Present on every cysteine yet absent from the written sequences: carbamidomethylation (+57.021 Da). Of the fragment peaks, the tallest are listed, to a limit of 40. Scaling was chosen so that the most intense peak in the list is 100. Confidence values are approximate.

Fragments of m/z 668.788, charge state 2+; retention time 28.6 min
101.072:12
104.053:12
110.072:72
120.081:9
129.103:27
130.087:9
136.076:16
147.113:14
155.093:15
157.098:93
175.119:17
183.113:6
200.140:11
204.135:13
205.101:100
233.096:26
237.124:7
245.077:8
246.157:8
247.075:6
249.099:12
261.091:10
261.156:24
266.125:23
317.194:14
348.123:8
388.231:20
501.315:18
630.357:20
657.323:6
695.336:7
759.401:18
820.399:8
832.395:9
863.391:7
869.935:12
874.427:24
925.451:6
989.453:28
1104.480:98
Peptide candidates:
1) TMDDDEELAAAR (prob. 0.99)
Modifications: none | Theoretical neutral mass: 1335.5613 Da | Bond coverage: 10 of 11 | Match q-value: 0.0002 | Observed mass: 1335.561 Da | Order not fixed by the main ion series: T1-M2
Assignments: imm M at 104.053, y1 at 175.119, a2 at 205.101, b2 at 233.096, internal DE at 245.077, y2 at 246.157, internal MD at 247.075, y3 at 317.194, b3 at 348.123, y4 at 388.231, y5 at 501.315, y6 at 630.357, y7 at 759.401, y8 at 874.427, y9 at 989.453, y10 at 1104.480

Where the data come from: Origin (species): Actinia fragacea. Recorded for this sample: extract: SDT buffer protein extract, trypsin digest. The peptides come from proteins digested with trypsin. Instrument = Q Exactive HF; fragmentation = HCD.